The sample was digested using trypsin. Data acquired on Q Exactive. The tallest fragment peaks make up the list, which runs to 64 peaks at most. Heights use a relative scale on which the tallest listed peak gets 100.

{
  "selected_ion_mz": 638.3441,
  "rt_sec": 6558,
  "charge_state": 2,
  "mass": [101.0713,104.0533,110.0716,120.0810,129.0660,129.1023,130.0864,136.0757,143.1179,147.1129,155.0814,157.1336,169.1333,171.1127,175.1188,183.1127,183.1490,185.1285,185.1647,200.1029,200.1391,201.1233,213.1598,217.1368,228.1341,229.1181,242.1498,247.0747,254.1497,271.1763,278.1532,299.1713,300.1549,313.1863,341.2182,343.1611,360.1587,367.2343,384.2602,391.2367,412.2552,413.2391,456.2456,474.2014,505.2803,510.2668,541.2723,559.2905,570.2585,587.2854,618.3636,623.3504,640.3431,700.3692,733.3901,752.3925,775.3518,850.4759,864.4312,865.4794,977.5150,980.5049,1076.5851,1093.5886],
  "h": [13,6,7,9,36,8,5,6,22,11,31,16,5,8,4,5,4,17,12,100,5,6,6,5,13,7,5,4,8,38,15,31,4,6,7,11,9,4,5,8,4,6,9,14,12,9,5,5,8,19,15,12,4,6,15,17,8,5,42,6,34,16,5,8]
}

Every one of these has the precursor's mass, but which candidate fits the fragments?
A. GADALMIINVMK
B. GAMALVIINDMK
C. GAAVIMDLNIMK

Option C, GAAVIMDLNIMK. Matches (b and y ions) = 3 for A, 4 for B and 13 for C.

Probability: 0.99
Ions assigned: 101.0713 [a2]; 104.0533 [imm. M]; 129.0660 [b2]; 129.1023 [y1-H2O]; 130.0864 [y1-NH3]; 143.1179 [internal-AV-CO]; 147.1129 [y1]; 171.1127 [internal-AV]; 185.1647 [internal-VI-CO]; 200.1029 [b3]; 200.1391 [internal-LN-CO]; 201.1233 [internal-DL-CO]; 213.1598 [internal-VI]; 228.1341 [internal-LN]; 229.1181 [internal-DL]; 242.1498 [internal-AAV]; 247.0747 [internal-MD]; 271.1763 [a4]; 278.1532 [y2]; 299.1713 [b4]; 341.2182 [internal-LNI]; 343.1611 [internal-DLN]; 360.1587 [internal-IMD]; 384.2602 [a5]; 391.2367 [y3]; 412.2552 [b5]; 456.2456 [internal-DLNI]; 474.2014 [internal-MDLN]; 505.2803 [y4]; 618.3636 [y5]; 733.3901 [y6]; 864.4312 [y7]; 977.5150 [y8]; 1076.5851 [y9]